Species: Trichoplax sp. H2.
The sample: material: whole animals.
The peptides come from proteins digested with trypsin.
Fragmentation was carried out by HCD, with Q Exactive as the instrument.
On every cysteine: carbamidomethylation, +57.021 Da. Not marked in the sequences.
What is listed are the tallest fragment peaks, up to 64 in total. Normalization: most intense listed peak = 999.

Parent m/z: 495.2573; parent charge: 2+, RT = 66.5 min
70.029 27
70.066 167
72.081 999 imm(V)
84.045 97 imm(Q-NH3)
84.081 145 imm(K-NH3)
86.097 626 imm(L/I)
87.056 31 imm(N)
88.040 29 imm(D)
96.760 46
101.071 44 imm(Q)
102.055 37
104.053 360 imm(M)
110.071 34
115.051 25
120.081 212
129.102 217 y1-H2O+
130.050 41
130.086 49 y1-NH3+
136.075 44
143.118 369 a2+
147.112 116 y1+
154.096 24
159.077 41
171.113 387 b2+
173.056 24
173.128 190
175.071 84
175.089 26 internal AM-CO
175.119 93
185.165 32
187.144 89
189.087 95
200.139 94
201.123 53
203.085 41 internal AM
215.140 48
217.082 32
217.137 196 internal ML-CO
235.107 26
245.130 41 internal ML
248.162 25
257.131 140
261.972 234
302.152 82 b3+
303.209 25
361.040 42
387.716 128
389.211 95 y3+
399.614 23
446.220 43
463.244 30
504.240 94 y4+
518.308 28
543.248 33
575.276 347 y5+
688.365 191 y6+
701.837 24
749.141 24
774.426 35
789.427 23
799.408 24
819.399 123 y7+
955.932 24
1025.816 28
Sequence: VAMLADNQK
Certainty: confident, 99%
Close rivals: nothing close
PTMs: none | Monoisotopic mass: 988.5012 Da | Bond coverage: 6 of 8 | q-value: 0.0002 | From protein: Uncharacterized protein (TRIADDRAFT_55865, B3RW29) | Position in protein: 236-244 | Precursor neutral mass: 988.500 Da